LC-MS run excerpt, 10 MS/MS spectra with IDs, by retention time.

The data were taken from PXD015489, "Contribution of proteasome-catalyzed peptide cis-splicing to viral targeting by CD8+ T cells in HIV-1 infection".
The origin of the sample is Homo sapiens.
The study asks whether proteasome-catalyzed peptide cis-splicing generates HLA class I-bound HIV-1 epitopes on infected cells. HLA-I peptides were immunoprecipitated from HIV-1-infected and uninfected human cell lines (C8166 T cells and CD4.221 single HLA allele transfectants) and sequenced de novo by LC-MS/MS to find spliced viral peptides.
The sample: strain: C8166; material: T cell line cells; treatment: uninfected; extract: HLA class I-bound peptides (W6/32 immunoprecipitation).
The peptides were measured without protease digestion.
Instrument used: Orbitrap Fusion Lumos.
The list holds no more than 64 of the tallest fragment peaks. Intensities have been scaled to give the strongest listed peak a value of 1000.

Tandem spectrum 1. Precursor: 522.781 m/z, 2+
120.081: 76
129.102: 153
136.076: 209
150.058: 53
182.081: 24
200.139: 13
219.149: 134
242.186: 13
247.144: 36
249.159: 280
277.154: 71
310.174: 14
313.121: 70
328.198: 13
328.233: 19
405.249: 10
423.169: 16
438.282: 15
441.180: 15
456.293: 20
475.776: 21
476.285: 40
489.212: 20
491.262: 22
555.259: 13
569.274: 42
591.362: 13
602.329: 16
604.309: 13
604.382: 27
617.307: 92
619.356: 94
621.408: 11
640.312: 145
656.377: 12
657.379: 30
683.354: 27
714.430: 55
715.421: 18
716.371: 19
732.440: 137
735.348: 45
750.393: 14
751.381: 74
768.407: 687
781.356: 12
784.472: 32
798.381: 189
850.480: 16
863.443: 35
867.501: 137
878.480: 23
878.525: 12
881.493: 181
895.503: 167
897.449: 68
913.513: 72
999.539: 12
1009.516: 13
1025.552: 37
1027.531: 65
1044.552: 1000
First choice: YLKAKQYM (99%)
Elemental formula: C49H77N11O12S
Calculated mass: 1043.5474 Da
From protein: Mitochondrial import receptor subunit TOM70 (TOMM70, O94826)
Position in protein: 298-305
Precursor neutral mass: 1043.547 Da
Residues the ladder does not order: none
Annotation: 136.08 [imm(Y)], 150.06 [y1+], 200.14 [internal-KA], 242.19 [internal-LK], 249.16 [a2+], 277.15 [b2+], 313.12 [y2+], 328.20 [internal-AKQ], 328.23 [internal-KAK], 405.25 [b3+], 423.17 [y3-H2O+], 441.18 [y3+], 456.29 [internal-KAKQ], 476.29 [b4+], 491.26 [internal-AKQY], 569.27 [y4+], 604.38 [b5+], 640.31 [y5+], 714.43 [b6-H2O+], 732.44 [b6+], 751.38 [y6-NH3+], 768.41 [y6+], 878.48 [b7-NH3+], 881.49 [y7+], 895.50 [b7+], 1044.55 [prec+]
Likely also present: FVDKNMKY (2+), giving 182.08 [y1+], 247.14 [b2+], 310.17 [y2+], 555.26 [y4+], 604.31 [b5+], 683.35 [y5+], 735.35 [b6+], 798.38 [y6+], 863.44 [b7+], 897.45 [y7+]

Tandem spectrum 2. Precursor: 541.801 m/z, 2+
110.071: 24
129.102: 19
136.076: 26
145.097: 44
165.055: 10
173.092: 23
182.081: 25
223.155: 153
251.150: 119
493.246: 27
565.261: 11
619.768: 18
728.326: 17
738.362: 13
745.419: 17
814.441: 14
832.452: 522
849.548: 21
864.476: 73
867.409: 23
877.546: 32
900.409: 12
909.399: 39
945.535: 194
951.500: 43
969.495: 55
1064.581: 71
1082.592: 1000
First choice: HISQRLESL (99%)
Elemental formula: C46H79N15O15
Calculated mass: 1081.5880 Da
From protein: Nuclear pore complex protein Nup93 (NUP93, Q8N1F7)
Position in protein: 73-81
Precursor neutral mass: 1081.587 Da
Residues the ladder does not order: Q4-E7
Annotation: 110.07 [imm(H)], 223.16 [a2+], 251.15 [b2+], 745.42 [y6+], 814.44 [y7-H2O+], 832.45 [y7+], 864.48 [b7+], 945.54 [y8+], 951.50 [b8+], 1082.59 [prec+]

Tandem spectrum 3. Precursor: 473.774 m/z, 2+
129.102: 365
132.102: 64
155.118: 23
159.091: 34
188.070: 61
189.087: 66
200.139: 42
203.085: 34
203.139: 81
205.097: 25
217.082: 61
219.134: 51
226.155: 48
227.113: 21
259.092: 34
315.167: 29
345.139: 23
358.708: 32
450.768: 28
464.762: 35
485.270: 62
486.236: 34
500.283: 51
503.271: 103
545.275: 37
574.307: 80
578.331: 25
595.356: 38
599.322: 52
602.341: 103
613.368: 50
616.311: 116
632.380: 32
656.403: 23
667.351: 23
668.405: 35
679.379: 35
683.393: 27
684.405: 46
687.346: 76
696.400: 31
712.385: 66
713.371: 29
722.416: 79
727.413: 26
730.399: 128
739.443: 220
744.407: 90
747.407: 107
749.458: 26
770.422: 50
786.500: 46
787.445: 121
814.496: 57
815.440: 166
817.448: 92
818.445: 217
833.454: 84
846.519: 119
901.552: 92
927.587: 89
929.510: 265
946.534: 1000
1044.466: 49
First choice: KADGKIMAL (99%)
Elemental formula: C41H75N11O12S
Calculated mass: 945.5317 Da
From protein: Gem-associated protein 5 (GEMIN5, Q8TEQ6)
Position in protein: 545-553
Precursor neutral mass: 945.533 Da
Residues the ladder does not order: G4-K5
Annotation: 132.10 [y1+], 200.14 [b2+], 203.14 [y2+], 315.17 [b3+], 500.28 [b5+], 595.36 [b6-H2O+], 613.37 [b6+], 632.38 [y6+], 744.41 [b7+], 747.41 [y7+], 787.45 [a8+], 815.44 [b8+], 818.45 [y8+], 946.53 [prec+]

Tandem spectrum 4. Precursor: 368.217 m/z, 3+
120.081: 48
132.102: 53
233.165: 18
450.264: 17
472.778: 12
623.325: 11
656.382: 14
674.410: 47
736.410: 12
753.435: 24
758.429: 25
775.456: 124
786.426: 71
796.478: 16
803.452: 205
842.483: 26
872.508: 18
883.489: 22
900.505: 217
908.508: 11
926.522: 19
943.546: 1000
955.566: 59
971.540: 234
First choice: FLRTREPAL (99%)
Elemental formula: C50H83N15O13
Calculated mass: 1101.6295 Da
From protein: EP300-interacting inhibitor of differentiation 1 (EID1, Q9Y6B2)
Position in protein: 135-143
Precursor neutral mass: 1101.629 Da
Residues the ladder does not order: R3-R5
Annotation: 120.08 [imm(F)], 132.10 [y1+], 233.17 [a2+], 674.41 [b5+], 775.46 [a6+], 786.43 [b6-NH3+], 803.45 [b6+], 842.48 [y7+], 872.51 [a7+], 900.51 [b7+], 943.55 [a8+], 955.57 [y8+], 971.54 [b8+]

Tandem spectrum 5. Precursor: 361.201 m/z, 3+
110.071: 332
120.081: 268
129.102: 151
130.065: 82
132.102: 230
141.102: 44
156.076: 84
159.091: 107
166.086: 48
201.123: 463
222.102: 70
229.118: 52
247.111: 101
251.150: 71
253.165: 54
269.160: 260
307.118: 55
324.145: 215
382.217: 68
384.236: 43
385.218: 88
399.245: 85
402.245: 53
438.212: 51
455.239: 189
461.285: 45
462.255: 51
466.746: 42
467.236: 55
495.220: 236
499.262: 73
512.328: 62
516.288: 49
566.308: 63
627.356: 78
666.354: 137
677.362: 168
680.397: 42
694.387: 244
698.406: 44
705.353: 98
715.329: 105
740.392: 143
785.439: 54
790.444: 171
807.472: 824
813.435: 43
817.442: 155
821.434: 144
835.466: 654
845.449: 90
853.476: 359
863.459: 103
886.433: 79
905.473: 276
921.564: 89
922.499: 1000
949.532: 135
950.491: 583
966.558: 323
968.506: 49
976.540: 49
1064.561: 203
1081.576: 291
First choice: DLRNKWHL (99%)
Elemental formula: C49H76N16O12
Calculated mass: 1080.5829 Da
From protein: Piezo-type mechanosensitive ion channel component 2 (PIEZO2, Q9H5I5)
Position in protein: 904-911
Precursor neutral mass: 1080.581 Da
Residues the ladder does not order: none
Annotation: 110.07 [imm(H)], 132.10 [y1+], 159.09 [imm(W)], 201.12 [a2+], 229.12 [b2+], 251.15 [y2-H2O+], 269.16 [y2+], 384.24 [internal-LRN], 385.22 [b3+], 399.25 [internal-RNK], 455.24 [y3+], 466.75 [b7-H2O++], 467.24 [b7-NH3++], 499.26 [b4+], 512.33 [internal-LRNK], 566.31 [y4-NH3+], 627.36 [b5+], 785.44 [a6+], 813.44 [b6+], 853.48 [y6+], 922.50 [a7+], 949.53 [y7-NH3+], 950.49 [b7+], 966.56 [y7+]

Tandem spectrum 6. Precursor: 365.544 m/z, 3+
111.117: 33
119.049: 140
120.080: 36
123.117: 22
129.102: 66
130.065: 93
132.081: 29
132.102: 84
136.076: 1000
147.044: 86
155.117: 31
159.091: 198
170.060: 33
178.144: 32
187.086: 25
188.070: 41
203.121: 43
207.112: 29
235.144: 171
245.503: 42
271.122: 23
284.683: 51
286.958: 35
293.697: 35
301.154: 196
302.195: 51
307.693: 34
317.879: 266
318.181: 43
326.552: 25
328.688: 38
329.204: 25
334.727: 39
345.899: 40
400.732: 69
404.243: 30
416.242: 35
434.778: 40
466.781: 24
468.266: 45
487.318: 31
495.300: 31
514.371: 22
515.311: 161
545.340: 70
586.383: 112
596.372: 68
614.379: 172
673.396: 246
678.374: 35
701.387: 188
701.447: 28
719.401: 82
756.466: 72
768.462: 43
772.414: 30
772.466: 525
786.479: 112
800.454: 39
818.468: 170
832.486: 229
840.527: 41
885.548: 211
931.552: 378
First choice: YVMRKVWL (99%)
Elemental formula: C53H83N13O10S
Calculated mass: 1093.6107 Da
From protein: Serine/threonine-protein phosphatase 2A regulatory subunit B'' subunit gamma (PPP2R3C, Q969Q6)
Position in protein: 163-170
Precursor neutral mass: 1093.610 Da
Residues the ladder does not order: none
Annotation: 132.10 [y1+], 136.08 [imm(Y)], 159.09 [imm(W)], 235.14 [a2+], 318.18 [y2+], 416.24 [internal-MRK], 515.31 [internal-VMRK], 545.34 [y4+], 678.37 [b5+], 701.45 [y5+], 832.49 [y6+], 931.55 [y7+]

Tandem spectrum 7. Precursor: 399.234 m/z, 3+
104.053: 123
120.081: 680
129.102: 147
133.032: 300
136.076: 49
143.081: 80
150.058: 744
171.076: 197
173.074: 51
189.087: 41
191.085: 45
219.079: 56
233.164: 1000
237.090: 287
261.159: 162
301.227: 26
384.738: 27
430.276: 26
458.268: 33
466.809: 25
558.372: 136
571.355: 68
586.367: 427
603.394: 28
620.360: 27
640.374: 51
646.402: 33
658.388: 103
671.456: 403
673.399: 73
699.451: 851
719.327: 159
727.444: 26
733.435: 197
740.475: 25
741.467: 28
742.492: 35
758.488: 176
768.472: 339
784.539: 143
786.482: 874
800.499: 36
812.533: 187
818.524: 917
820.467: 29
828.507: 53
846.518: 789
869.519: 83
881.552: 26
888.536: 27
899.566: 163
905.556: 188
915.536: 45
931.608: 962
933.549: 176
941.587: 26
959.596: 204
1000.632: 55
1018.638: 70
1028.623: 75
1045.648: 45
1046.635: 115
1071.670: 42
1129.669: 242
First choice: FIKTRSLISM (99%)
Elemental formula: C54H94N14O14S
Calculated mass: 1194.6795 Da
From protein: Translin-associated protein X (TSNAX, Q99598)
Position in protein: 136-145
Precursor neutral mass: 1194.680 Da
Residues the ladder does not order: F1-I2, K3-R5
Annotation: 104.05 [imm(M)], 120.08 [imm(F)], 150.06 [y1+], 219.08 [y2-H2O+], 233.16 [a2+], 237.09 [y2+], 261.16 [b2+], 458.27 [internal-TRSL], 646.40 [b5+], 733.44 [b6+], 818.52 [a7+], 828.51 [b7-H2O+], 846.52 [b7+], 931.61 [a8+], 941.59 [b8-H2O+], 959.60 [b8+], 1018.64 [a9+], 1028.62 [b9-H2O+], 1046.64 [b9+]

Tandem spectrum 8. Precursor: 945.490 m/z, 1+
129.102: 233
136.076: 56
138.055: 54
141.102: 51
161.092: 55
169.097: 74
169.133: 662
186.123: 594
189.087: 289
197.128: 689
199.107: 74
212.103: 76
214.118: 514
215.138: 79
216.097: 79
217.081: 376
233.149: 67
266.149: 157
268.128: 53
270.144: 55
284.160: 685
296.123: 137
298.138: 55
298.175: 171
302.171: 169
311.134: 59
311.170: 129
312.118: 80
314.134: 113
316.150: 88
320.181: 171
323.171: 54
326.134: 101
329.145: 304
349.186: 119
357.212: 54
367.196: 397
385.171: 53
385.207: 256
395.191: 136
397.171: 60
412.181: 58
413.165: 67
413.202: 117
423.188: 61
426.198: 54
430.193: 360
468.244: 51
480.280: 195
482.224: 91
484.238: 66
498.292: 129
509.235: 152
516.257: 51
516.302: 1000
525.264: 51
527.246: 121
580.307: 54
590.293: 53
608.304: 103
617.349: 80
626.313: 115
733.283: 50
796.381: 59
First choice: NVDTPVSTL (99%)
Elemental formula: C40H68N10O16
Calculated mass: 944.4815 Da
From protein: Leucine-rich repeat protein 1 (LRR1, Q96L50)
Position in protein: 115-123
Precursor neutral mass: 944.483 Da
Residues the ladder does not order: N1-V2, T8-L9
Annotation: 186.12 [a2+], 214.12 [b2+], 215.14 [y2-H2O+], 233.15 [y2+], 266.15 [internal-PVS-H2O], 284.16 [internal-PVS], 296.12 [internal-DTP-H2O], 298.14 [internal-VDT-H2O], 298.18 [internal-TPV], 302.17 [y3-H2O+], 314.13 [internal-DTP], 316.15 [internal-VDT], 320.18 [y3+], 329.15 [b3+], 385.21 [internal-TPVS], 412.18 [b4-H2O+], 413.17 [b4-NH3+], 413.20 [internal-VDTP], 430.19 [b4+], 498.29 [y5-H2O+], 509.24 [b5-H2O+], 516.30 [y5+], 527.25 [b5+], 608.30 [b6-H2O+], 617.35 [y6+], 626.31 [b6+], 796.38 [b8-H2O+]

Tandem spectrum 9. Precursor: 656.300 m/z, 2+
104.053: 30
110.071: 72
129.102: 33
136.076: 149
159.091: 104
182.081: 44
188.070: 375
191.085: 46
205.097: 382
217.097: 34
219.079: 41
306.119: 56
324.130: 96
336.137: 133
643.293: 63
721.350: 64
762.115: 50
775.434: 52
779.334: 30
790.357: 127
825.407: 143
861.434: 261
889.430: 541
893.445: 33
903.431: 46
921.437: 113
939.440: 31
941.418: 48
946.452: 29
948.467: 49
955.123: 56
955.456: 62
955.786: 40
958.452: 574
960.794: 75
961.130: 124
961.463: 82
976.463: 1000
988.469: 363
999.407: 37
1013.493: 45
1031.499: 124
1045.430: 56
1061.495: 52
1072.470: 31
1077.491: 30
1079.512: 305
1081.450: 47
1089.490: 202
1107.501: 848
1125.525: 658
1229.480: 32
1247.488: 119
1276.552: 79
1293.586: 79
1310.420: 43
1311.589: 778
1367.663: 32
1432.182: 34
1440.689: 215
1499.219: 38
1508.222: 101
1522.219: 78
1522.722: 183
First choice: GEHYRFVSMW (99%)
Elemental formula: C61H82N16O15S
Calculated mass: 1310.5866 Da
From protein: Membralin (TMEM259, Q4ZIN3)
Position in protein: 289-298
Precursor neutral mass: 1310.585 Da
Residues the ladder does not order: G1-E2
Annotation: 104.05 [imm(M)], 110.07 [imm(H)], 136.08 [imm(Y)], 159.09 [imm(W)], 191.09 [internal-SM-CO], 205.10 [y1+], 219.08 [internal-SM], 306.12 [b3-H2O+], 324.13 [b3+], 336.14 [y2+], 643.29 [b5+], 790.36 [b6+], 825.41 [y6+], 861.43 [a7+], 889.43 [b7+], 948.47 [a8+], 958.45 [b8-H2O+], 976.46 [b8+], 988.47 [y7+], 1079.51 [a9+], 1089.49 [b9-H2O+], 1107.50 [b9+], 1125.53 [y8+], 1311.59 [prec+]

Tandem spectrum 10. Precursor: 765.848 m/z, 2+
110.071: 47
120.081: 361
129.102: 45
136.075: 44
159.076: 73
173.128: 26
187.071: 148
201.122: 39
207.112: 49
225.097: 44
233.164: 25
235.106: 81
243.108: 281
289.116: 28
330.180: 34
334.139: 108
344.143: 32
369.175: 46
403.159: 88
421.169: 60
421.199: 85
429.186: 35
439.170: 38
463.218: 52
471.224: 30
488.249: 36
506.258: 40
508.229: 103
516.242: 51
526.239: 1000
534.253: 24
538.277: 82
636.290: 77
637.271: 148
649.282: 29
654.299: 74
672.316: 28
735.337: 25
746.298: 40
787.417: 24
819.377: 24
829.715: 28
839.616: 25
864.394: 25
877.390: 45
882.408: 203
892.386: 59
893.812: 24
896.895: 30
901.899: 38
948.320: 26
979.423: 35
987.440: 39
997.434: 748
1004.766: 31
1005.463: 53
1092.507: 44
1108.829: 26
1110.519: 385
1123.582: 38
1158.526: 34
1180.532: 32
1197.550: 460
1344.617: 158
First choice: GEFSLDDLQPWHS (99%)
Elemental formula: C69H95N17O23
Calculated mass: 1529.6787 Da
From protein: Amyloid-beta precursor protein (APP, P05067)
Position in protein: 611-623
Precursor neutral mass: 1529.681 Da
Residues the ladder does not order: G1-E2, D7-L8, H12-S13
Annotation: 110.07 [imm(H)], 120.08 [imm(F)], 159.08 [a2+], 173.13 [internal-SL-CO], 187.07 [b2+], 201.12 [internal-SL], 207.11 [internal-FS-CO], 225.10 [y2-H2O+], 235.11 [internal-FS], 243.11 [y2+], 334.14 [b3+], 344.14 [internal-LDD], 403.16 [b4-H2O+], 421.17 [b4+], 421.20 [internal-PWH], 429.19 [y3+], 463.22 [internal-FSLD], 506.26 [a5+], 508.23 [y4-H2O+], 516.24 [b5-H2O+], 526.24 [y4+], 534.25 [b5+], 636.29 [y5-H2O+], 637.27 [y5-NH3+], 649.28 [b6+], 654.30 [y5+], 746.30 [b7-H2O+], 864.39 [y7-H2O+], 877.39 [b8+], 882.41 [y7+], 979.42 [y8-H2O+], 987.44 [b9-H2O+], 997.43 [y8+], 1092.51 [y9-H2O+], 1110.52 [y9+], 1180.53 [y10-NH3+], 1197.55 [y10+], 1344.62 [y11+]